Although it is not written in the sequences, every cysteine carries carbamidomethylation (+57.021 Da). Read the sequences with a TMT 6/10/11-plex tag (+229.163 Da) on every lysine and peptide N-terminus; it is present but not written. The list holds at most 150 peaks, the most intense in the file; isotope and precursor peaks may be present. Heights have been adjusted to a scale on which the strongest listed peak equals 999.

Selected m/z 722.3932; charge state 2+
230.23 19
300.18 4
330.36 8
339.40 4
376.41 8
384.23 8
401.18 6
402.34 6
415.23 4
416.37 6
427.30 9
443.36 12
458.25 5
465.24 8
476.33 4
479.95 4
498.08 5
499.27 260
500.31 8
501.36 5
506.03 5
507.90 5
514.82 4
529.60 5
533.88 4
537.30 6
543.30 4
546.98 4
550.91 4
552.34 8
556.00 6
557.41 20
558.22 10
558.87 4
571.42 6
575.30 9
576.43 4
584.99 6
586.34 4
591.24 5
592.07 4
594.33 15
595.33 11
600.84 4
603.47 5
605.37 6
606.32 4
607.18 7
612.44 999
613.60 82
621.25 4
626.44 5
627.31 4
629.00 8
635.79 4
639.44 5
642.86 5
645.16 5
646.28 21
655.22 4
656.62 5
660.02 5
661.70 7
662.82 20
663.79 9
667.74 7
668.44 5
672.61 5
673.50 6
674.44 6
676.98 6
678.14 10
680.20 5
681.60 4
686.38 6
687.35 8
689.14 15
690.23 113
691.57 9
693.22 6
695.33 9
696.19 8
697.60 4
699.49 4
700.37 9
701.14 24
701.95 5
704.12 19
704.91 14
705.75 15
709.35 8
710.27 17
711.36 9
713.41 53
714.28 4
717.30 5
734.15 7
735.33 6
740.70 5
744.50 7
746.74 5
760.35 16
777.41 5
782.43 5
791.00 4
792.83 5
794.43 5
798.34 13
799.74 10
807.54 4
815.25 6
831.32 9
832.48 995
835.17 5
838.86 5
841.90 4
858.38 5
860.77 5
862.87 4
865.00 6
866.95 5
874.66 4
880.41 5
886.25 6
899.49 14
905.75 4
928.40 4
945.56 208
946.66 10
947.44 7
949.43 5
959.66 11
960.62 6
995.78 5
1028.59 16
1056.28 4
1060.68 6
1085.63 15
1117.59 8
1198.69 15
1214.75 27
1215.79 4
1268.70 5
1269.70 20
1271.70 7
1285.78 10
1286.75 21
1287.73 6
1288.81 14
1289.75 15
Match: PGDFADPVGIAR
Confidence: almost certain, 99%
Modifications: only the fixed ones; Formula: C62[13C]4H103N16[15N]O19; Monoisotopic mass: 1442.7721 Da; Error: -0.2 ppm; Matched intensity: 69%; Cleavages seen: 3 of 11; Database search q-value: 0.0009; Protein: Membrane-associated apoptosis protein (PAPYR_1946, A0ABQ8UUG7); Order taken from the database: P1-D3, A5-D6, P7-R12
Labelled peaks:
- y6, 612.44
- y9, 945.56
- b3, 499.27
- b4, 646.28
- b6, 832.48
- precursor-H2O++, 713.41
- b3 isotope, 500.31
- y6 isotope, 613.60
- y9 isotope, 946.66

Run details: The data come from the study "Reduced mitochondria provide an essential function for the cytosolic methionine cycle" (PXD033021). Biological source: Paratrimastix pyriformis. Sample conditions: material: cells; tmt channels: differential centrifugation subcellular fractions (LOPIT). Proteolysis: trypsin. Instrument = Orbitrap Fusion; fragmentation = CID. Expect fragment mass errors of up to 0.5 m/z.